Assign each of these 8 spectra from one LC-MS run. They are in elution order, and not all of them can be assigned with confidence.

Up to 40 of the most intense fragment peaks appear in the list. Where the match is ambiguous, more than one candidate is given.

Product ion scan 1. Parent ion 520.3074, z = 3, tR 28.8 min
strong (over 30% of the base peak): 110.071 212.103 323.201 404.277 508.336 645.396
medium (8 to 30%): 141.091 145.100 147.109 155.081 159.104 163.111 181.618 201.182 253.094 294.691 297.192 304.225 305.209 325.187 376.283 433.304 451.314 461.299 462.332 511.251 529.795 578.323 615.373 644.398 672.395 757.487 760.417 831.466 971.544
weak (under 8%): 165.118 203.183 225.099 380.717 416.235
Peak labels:
Imm-H 110.07
int. PG 155.08
int. PGG 212.10
whole tag 305.21
y2 2+ 323.20
int. PGGL 325.19
a1 376.28
y3 2+ 380.72
b1 404.28
y4 2+ 416.24
y1-H2O 433.30
y1 451.31
int. PGGLAD 511.25
y7 2+ 529.80
y8 2+ 578.32
b4 615.37
y2 645.40
y3 760.42
y4 831.47
Putative peptide: (itraq8)-VPGGLADH(cam)K(itraq8)
Confidence in the match: 75%
Not ruled out: -

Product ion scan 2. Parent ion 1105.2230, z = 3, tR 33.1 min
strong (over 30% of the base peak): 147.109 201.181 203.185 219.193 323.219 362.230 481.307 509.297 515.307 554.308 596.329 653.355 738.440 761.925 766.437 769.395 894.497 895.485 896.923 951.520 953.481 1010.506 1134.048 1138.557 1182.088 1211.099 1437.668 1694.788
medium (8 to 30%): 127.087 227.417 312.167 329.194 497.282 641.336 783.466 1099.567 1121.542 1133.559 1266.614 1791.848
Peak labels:
y3-NH3 312.17
y3 329.19
b1 362.23
y5 497.28
y6 554.31
y7 641.34
y9 769.40
y11 953.48
y12 1010.51
y13-NH3 1121.54
y13 1138.56
Putative peptide: (itraq8)-GHRGFSGLQGPPGPPGSPGEQGPSGASGPAGPR at M+2
Confidence in the match: 90%
Not ruled out: -
Calculated mass: 3310.6498 Da
Intensity explained: 25%

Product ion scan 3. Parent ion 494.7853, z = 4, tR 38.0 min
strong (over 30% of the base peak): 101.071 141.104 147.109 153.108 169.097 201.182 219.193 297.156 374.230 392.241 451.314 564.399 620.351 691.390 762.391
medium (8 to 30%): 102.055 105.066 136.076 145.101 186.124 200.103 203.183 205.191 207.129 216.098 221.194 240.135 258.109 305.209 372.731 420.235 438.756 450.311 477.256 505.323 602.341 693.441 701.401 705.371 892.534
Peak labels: none
Putative peptide: no peptide assigned

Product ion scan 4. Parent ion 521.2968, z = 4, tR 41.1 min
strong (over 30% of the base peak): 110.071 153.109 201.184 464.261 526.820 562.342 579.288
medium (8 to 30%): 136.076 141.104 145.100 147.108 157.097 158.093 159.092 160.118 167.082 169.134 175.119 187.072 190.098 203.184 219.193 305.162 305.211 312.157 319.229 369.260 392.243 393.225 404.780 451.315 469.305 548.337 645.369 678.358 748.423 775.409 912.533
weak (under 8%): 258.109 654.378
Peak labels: none
Putative peptide: unassigned

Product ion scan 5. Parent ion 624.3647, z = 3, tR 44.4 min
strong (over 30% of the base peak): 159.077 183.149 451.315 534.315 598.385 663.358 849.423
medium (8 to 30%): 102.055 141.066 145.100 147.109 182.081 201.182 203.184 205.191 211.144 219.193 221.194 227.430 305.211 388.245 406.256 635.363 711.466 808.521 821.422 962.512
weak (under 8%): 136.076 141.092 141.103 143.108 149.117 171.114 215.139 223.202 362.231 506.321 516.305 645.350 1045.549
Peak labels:
Imm-E 102.06
int. PL-CO 183.15
int. PL 211.14
int. LT 215.14
whole tag 305.21
b1 406.26
y1 451.32
a2 506.32
b2-H2O 516.31
b2 534.32
y2 598.39
a3 635.36
b3-H2O 645.35
b3 663.36
y3 711.47
y4 808.52
a4 821.42
b4 849.42
b5 962.51
b6-H2O 1045.55
Putative peptide: (itraq8)-TQEE(cam)LTPLFK(itraq8)
Confidence in the match: 75%
Not ruled out: -

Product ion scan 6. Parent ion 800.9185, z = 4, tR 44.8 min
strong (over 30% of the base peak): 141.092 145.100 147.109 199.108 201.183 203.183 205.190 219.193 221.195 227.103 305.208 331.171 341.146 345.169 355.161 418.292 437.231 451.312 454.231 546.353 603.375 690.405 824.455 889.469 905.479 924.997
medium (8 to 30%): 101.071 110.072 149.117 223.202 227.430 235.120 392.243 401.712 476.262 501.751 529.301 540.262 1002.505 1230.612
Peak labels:
Imm-Q 101.07
whole tag 305.21
b1 418.29
y4-CH4SO 476.26
y4 540.26
b2 546.35
b3 603.38
b10 2+ 824.46
y8-CH4SO 905.48
Putative peptide: (itraq8)-LQGPEEDAAK(itraq8)PEQVESQTLAM(ox)FR at M+2
Confidence in the match: 55%
Not ruled out: -

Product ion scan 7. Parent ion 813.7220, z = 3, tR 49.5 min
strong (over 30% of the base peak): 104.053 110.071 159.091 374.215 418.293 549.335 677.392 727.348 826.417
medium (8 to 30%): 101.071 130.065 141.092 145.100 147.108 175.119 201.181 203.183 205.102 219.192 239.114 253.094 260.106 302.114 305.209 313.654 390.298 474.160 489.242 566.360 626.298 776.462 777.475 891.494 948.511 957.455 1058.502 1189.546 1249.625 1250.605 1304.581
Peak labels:
Imm-Q 101.07
Imm-M 104.05
Imm-H 110.07
Imm-W 159.09
y1 175.12
int. TH 239.11
int. HD 253.09
int. MQ 260.11
int. WD 302.11
y5 2+ 313.65
y3 374.22
a1 390.30
b1 418.29
int. N(deam)GWD 474.16
y4 489.24
b2 549.34
y5 626.30
b3 677.39
y6 727.35
b4 776.46
y7 826.42
b5 891.49
b6 948.51
y8 957.46
y9 1058.50
y10 1189.55
b8 1249.63
y11 1304.58
Putative peptide: (itraq8)-IMQVN(deam)GWDMTMVTHDQAR at M+1
Confidence in the match: 90%
Not ruled out: -
Calculated mass: 2437.1495 Da
Intensity explained: 84%

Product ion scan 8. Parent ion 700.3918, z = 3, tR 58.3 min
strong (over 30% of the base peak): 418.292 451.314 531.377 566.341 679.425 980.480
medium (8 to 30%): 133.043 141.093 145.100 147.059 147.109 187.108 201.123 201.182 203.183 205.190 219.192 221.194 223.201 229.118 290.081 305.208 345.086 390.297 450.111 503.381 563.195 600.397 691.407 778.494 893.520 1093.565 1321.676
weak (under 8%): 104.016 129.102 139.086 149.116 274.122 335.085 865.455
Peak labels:
Imm-C(cam) 133.04
int. DI-CO 201.12
int. DI 229.12
int. IC(cam) 274.12
int. C(pam)D 290.08
int. C(cam)C(pam) 335.09
a1 390.30
b1 418.29
int. C(cam)C(pam)D 450.11
y1 451.31
a2 503.38
b2 531.38
int. IC(cam)C(pam)D 563.20
y2 566.34
y3 679.43
b3 691.41
y4 778.49
b4 865.46
y5 893.52
b5 980.48
b6 1093.57
b8 1321.68
Putative peptide: (itraq8)-LIC(cam)C(pam)DILDVLDK(itraq8)
Confidence in the match: 90%
Not ruled out: -
Calculated mass: 2098.1628 Da
Precursor error: -4.4 ppm
Intensity explained: 73%

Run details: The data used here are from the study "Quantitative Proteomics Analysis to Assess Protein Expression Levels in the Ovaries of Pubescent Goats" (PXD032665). Species of origin: Capra hircus. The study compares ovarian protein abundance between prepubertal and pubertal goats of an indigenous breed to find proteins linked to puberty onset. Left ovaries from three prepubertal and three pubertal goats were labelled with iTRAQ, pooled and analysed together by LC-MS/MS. Sample details: strain: Anhui white goat; material: ovary; itraq mix: prepubertal and pubertal ovaries. Proteins were proteolysed with trypsin. Measurements were performed with Q Exactive HF as the instrument.